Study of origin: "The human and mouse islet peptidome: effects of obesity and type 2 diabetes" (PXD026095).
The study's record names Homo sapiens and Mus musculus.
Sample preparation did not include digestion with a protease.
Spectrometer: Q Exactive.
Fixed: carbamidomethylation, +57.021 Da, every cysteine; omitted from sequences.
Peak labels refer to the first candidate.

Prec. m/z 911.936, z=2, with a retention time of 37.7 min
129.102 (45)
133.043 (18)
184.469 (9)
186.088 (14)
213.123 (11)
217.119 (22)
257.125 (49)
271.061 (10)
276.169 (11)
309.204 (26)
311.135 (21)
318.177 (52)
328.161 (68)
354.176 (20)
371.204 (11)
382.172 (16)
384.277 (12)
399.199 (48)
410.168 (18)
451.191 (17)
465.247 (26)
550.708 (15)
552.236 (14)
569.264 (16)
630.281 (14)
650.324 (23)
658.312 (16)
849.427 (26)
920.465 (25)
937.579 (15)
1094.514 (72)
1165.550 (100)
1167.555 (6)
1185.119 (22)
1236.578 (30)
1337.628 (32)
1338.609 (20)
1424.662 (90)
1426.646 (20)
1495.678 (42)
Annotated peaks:
1165.55 → y_12
1424.66 → y_15
1094.51 → y_11
328.16 → b_4
318.18 → y_3
257.13 → b_3
399.20 → b_5
1337.63 → y_14
1236.58 → y_13
465.25 → y_4
849.43 → y_8
920.47 → y_9
650.32 → y_6
311.14 → b_4-NH3
658.31 → b_8
569.26 → b_7-H2O
382.17 → b_5-NH3
186.09 → internal AN
371.20 → a_5
276.17 → internal FK
Best match: AANAASTAASSAAQNAFKGN (99%)
Modified residues: none
Chemical formula: C74H119N25O29
Monoisotopic mass: 1821.8606 Da
Share of listed intensity explained: 66%
Backbone bonds with an ion: 12 of 19
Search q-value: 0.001
Order taken from the database: A1-N3, A13-Q14, N15-A16, K18-N20